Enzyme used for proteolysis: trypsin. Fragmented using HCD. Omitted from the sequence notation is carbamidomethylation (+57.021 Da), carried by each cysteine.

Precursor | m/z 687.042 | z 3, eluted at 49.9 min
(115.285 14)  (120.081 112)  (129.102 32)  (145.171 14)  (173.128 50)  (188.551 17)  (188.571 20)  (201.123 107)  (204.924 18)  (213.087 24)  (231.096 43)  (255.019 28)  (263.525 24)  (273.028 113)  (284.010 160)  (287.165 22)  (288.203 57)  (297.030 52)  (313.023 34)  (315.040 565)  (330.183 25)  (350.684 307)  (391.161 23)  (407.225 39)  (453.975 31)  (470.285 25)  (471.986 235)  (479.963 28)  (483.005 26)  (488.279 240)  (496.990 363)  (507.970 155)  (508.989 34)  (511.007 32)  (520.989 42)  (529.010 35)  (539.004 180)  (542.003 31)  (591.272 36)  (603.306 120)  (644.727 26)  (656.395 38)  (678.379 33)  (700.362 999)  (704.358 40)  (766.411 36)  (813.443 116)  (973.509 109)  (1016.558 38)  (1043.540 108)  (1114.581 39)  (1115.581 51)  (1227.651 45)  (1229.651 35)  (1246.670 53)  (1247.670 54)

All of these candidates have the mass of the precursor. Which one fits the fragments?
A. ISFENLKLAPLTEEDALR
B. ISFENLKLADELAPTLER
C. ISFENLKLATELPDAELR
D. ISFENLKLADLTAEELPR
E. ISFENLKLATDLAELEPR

Candidate C. Matching the b and y ions to the spectrum gives 11 for A, 9 for B, 17 for C, 9 for D and 9 for E.

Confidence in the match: very high
Ion assignments:
- y2, 288.203
- y4, 488.279
- y5, 603.306
- y6, 700.362
- y6++, 350.684
- y7, 813.443
- y7++, 407.225
- y9, 1043.540
- y10, 1114.581
- y11, 1227.651
- y12++, 678.379
- y17++, 973.509
- b2, 201.123
- b5, 591.272
- b6, 704.358
- b9, 1016.558
- b11, 1246.670
- b3-H2O, 330.183
- b11-NH3, 1229.651
- a2, 173.128
- internal PD, 213.087
- internal TE, 231.096
- internal FEN, 391.161
- F immonium, 120.081
- y10 isotope, 1115.581
- b11 isotope, 1247.670